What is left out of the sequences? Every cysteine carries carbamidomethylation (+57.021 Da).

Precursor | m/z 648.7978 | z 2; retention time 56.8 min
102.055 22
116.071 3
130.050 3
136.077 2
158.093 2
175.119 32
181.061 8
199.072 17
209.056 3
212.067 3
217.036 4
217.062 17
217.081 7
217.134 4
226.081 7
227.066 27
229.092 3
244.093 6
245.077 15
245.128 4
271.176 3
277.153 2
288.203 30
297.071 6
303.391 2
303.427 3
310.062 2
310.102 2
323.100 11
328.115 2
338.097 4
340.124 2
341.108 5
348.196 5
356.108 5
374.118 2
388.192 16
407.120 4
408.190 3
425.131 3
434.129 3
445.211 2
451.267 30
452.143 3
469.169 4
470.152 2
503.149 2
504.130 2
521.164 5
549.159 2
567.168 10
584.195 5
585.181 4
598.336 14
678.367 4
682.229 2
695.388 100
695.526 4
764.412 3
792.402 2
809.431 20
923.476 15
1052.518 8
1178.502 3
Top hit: EDENNPFYLR
Certainty: 0.99
Chemical formula: C57H81N15O20 | Calculated mass: 1295.5782 Da | Mass error: +2.2 ppm | Intensity explained: 70% | Precursor neutral mass: 1295.581 Da | Residues the ladder does not order: E1-D2
Matched peaks: 695.388 = y5, 175.119 = y1, 451.267 = y3, 288.203 = y2, 227.066 = b2-H2O, 102.055 = a1, 809.431 = y6, 923.476 = y7, 245.077 = b2, 598.336 = y4, 1052.518 = y8, 217.081 = a2, 226.081 = internal EN-H2O, 244.093 = internal EN, 348.196 = y5++, 356.108 = b3-H2O, 584.195 = b5-H2O, 678.367 = y5-NH3, 245.128 = internal PF, 585.181 = b5-NH3, 217.134 = internal PF-CO, 408.190 = internal PFY, 229.092 = internal NN, 271.176 = y2-NH3, 374.118 = b3, 470.152 = b4-H2O, 792.402 = y6-NH3, 158.093 = y1-NH3, 136.077 = Imm-Y, 277.153 = internal YL, 682.229 = b6-NH3

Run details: Proteolysis: trypsin. Fragmentation = HCD.